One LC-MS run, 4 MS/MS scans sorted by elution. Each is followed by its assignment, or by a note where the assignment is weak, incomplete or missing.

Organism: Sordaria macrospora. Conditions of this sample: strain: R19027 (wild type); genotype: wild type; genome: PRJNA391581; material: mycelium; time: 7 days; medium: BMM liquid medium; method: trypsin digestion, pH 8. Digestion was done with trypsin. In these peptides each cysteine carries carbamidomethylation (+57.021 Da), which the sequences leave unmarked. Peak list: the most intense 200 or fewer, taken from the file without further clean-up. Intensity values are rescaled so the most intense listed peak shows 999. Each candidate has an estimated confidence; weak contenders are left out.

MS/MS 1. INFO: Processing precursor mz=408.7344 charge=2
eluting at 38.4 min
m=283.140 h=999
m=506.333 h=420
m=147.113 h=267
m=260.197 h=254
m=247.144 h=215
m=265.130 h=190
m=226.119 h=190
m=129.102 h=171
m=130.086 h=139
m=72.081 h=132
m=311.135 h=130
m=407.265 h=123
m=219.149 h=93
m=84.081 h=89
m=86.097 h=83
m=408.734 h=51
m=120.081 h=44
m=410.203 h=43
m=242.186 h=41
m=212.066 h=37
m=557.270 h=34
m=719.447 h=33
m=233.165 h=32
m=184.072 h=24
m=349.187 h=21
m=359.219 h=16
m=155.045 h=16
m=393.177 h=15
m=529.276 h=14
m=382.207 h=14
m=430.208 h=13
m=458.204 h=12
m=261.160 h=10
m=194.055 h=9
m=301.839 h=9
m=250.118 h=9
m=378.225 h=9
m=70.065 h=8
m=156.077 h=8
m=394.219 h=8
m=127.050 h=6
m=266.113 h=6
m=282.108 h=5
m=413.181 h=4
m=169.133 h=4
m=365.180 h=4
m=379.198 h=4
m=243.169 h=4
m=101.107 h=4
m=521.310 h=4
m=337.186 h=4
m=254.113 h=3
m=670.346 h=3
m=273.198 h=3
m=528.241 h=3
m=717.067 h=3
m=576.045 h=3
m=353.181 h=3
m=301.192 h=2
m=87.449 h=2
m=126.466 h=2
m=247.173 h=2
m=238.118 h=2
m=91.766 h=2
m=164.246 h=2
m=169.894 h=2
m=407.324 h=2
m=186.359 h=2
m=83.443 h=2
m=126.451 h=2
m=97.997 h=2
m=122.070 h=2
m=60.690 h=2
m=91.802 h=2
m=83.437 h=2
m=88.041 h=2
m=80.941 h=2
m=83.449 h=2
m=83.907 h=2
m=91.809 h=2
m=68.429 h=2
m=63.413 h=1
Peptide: no reliable match

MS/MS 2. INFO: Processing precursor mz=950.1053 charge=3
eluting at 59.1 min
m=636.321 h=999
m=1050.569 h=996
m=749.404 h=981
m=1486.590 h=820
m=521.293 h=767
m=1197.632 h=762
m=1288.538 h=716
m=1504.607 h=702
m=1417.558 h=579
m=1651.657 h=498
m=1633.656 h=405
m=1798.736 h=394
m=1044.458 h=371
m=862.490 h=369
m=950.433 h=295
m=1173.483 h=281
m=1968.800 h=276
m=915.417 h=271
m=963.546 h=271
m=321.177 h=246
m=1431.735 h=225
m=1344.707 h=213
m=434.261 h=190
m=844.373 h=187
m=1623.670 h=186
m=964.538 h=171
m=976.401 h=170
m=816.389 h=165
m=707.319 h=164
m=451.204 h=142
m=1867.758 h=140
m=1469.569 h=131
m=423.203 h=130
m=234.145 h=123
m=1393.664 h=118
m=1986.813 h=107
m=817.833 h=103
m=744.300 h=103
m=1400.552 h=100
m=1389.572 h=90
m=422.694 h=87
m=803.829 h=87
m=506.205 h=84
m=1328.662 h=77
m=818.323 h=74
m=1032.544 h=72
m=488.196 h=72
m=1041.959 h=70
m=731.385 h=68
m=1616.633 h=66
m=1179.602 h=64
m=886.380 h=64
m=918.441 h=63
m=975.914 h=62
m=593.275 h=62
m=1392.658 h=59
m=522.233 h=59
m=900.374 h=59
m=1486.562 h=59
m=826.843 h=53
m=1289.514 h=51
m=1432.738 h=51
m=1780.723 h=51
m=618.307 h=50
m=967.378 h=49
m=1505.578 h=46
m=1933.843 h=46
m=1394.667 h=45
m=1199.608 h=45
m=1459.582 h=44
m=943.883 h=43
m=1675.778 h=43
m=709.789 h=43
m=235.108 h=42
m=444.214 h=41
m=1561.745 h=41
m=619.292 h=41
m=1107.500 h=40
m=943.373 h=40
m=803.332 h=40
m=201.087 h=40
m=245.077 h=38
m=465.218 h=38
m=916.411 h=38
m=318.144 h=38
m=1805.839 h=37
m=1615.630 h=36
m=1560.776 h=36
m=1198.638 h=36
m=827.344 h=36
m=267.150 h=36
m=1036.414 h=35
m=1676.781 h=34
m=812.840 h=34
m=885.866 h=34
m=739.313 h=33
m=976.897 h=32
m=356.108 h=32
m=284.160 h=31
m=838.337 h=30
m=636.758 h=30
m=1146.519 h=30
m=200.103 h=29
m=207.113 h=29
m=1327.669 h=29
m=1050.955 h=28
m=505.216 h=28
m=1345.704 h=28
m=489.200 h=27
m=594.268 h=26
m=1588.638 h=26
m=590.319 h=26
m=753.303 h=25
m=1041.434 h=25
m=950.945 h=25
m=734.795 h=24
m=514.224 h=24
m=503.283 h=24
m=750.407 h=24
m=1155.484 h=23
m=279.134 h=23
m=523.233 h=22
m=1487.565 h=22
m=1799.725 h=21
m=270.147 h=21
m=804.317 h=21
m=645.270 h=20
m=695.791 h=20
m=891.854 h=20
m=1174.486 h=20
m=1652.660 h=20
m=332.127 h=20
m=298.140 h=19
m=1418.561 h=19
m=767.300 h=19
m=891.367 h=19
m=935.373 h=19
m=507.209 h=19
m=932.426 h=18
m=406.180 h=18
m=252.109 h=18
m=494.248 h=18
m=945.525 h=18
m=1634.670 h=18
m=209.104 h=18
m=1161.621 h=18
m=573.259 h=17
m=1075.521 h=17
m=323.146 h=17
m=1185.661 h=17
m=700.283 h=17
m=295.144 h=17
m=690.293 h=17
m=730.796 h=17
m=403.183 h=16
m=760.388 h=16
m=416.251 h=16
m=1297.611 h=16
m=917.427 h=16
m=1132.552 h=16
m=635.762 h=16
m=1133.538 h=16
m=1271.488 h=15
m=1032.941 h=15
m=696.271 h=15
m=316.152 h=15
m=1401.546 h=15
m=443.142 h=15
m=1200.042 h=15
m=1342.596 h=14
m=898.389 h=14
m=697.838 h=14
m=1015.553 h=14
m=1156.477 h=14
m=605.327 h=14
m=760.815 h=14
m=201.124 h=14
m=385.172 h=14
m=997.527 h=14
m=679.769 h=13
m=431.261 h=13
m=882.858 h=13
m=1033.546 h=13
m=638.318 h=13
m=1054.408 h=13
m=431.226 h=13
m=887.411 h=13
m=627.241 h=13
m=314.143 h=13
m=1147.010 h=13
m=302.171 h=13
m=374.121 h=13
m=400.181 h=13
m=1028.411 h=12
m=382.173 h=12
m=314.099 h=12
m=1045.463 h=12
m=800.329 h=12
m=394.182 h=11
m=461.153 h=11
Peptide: unknown

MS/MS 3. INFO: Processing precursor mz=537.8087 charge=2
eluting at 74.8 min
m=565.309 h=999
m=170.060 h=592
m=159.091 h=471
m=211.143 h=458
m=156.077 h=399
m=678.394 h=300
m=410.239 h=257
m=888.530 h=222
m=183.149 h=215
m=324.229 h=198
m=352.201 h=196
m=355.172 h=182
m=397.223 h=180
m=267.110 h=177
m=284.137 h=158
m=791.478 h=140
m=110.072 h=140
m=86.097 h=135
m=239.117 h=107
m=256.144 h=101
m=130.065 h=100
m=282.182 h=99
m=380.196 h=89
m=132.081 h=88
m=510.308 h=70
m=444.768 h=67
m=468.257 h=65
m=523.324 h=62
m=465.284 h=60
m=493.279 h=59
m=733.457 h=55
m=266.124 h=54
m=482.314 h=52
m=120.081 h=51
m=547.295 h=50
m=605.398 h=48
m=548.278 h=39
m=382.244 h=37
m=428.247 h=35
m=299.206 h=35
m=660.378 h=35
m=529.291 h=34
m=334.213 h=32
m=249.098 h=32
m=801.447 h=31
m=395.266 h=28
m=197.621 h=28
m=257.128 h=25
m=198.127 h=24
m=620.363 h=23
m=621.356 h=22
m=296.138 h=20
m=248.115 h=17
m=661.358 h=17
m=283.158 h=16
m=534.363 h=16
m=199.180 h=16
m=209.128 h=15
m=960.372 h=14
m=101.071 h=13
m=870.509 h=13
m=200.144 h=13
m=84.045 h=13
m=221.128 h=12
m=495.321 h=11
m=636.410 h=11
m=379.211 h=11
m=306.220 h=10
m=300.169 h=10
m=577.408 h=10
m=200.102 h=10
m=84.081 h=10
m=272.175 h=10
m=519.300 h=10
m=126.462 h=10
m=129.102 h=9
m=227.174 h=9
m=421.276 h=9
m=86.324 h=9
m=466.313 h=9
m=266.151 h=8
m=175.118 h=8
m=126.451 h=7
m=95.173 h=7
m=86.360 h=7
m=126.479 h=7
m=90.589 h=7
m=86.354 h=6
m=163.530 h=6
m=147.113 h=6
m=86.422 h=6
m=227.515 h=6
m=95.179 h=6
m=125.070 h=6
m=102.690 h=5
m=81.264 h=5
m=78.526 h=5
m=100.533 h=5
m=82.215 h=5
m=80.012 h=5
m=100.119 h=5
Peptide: not identified

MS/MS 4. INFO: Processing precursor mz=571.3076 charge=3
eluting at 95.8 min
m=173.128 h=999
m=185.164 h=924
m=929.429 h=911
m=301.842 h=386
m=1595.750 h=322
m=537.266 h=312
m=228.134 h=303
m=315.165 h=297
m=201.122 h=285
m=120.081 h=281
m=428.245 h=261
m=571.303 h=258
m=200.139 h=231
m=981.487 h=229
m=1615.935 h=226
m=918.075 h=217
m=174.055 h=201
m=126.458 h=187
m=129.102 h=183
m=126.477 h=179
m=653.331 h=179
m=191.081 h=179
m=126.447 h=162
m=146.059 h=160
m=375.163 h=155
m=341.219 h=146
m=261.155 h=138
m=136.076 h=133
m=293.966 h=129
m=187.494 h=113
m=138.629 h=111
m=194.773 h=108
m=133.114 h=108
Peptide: none found